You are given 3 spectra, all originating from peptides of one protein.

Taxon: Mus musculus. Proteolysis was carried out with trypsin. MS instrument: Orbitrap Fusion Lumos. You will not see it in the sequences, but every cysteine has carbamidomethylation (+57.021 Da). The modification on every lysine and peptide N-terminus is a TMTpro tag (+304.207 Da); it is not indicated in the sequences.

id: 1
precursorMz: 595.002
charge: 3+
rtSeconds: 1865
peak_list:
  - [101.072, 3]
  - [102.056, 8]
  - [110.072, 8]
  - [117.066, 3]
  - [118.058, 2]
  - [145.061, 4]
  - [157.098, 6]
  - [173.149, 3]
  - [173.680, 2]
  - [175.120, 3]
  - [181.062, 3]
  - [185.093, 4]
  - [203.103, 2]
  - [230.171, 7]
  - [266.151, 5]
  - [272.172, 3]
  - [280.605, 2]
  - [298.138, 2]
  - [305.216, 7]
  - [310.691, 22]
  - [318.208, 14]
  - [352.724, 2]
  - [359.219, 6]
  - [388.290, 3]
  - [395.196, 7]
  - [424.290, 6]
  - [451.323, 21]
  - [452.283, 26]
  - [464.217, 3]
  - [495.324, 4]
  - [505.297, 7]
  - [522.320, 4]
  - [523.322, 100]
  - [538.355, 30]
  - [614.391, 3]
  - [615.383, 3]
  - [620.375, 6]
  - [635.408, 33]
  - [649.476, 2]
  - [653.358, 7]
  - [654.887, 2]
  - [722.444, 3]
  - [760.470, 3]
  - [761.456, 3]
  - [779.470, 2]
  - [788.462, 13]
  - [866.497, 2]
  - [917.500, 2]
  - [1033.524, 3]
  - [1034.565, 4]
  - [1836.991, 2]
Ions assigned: 451.323 = y1 +K | 538.355 = y2 +S | 635.408 = y3 +P | 318.208 = y3^2+ | 722.444 = y4 +S | 779.470 = y5 +G | 866.497 = y6 +S | 452.283 = b1 +F | 523.322 = b2 +A | 620.375 = b3 +P | 788.462 = b5 +PA | 917.500 = b6 +E | 352.724 = y4-18^2+ | 761.456 = y5-18 | 424.290 = a1 | 495.324 = a2 | 760.470 = a5 | 117.066 = int SG-28 | 145.061 = int SG | 157.098 = int SP-28 | 185.093 = int SP | 266.151 = int APP | 395.196 = int PPAE | 102.056 = immonium E | 305.216 = cleaved tag
Top hit: FAPPAESGSPSK
Certainty: 99%
Competing matches: none close

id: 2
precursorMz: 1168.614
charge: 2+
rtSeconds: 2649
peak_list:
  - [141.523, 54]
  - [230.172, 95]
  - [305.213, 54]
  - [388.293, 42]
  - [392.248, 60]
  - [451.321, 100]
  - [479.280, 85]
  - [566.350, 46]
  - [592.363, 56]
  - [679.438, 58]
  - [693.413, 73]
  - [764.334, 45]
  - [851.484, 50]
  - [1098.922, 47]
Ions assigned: 451.321 = y1 +K | 566.350 = y2 +D | 679.438 = y3 +I | 392.248 = b1 +S | 479.280 = b2 +S | 592.363 = b3 +I | 693.413 = b4 +T | 851.484 = b6 +SA | 305.213 = cleaved tag
Top hit: SSITSAASSMDSLDIDK
Certainty: 99%
Competing matches: none close

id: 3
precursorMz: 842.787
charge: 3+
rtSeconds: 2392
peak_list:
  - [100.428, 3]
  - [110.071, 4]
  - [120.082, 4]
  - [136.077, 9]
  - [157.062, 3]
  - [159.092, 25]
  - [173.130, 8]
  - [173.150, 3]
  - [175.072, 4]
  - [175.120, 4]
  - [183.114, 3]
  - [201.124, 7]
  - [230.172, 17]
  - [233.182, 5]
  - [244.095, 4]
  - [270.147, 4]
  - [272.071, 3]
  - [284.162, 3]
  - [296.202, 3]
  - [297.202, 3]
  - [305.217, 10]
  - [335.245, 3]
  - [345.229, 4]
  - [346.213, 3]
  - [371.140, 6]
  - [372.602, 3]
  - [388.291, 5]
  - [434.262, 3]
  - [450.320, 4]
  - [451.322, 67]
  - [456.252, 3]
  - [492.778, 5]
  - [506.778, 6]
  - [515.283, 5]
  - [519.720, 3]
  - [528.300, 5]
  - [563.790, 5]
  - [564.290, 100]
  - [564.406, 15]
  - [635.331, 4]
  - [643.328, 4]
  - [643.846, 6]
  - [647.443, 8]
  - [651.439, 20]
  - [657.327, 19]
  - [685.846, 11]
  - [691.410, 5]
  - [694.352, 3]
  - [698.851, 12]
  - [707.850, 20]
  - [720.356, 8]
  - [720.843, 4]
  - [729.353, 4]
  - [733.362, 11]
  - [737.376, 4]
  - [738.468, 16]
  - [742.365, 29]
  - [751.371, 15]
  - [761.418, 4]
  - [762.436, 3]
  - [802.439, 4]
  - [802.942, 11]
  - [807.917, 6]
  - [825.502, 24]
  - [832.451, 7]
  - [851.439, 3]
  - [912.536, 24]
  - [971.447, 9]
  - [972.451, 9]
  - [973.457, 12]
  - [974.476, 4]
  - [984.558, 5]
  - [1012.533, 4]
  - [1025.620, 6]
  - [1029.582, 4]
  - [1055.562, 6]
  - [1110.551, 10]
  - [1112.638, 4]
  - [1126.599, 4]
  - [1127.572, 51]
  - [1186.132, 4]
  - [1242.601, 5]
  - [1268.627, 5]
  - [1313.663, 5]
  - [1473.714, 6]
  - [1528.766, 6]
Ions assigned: 451.322 = y1 +K | 564.406 = y2 +I | 651.439 = y3 +S | 738.468 = y4 +S | 825.502 = y5 +S | 912.536 = y6 +S | 1025.620 = y7 +L | 1112.638 = y8 +S | 691.410 = b3 +RTE | 1012.533 = b6 +SAY | 506.778 = b6^2+ | 1127.572 = b7 +D | 564.290 = b7^2+ | 1313.663 = b8 +W | 657.327 = b8^2+ | 707.850 = b9^2+ +T | 751.371 = b10^2+ +S | 807.917 = b11^2+ +L | 851.439 = b12^2+ +S | 974.476 = y15-17^2+ | 761.418 = b4-17 | 832.451 = b5-17 | 1110.551 = b7-17 | 698.851 = b9-18^2+ | 742.365 = b10-18^2+ | 973.457 = b15-17^2+ | 157.062 = int SS-18 | 173.130 = int SL-28 | 175.072 = int SS | 183.114 = int SL-18 | 201.124 = int SL | 136.077 = immonium Y | 159.092 = immonium W | 305.217 = cleaved tag
Top hit: RTESAYDWTSLSSSSIK
Certainty: 99%
Competing matches: none close

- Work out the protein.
  Ras association (RalGDS/AF-6) and pleckstrin homology domains 1 (Raph1, F2Z3U3).

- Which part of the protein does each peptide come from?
  SSITSAASSMDSLDIDK (210-226), RTESAYDWTSLSSSSIK (520-536), FAPPAESGSPSK (1019-1030).

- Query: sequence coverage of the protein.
  46 of 1266 residues; coverage 4%.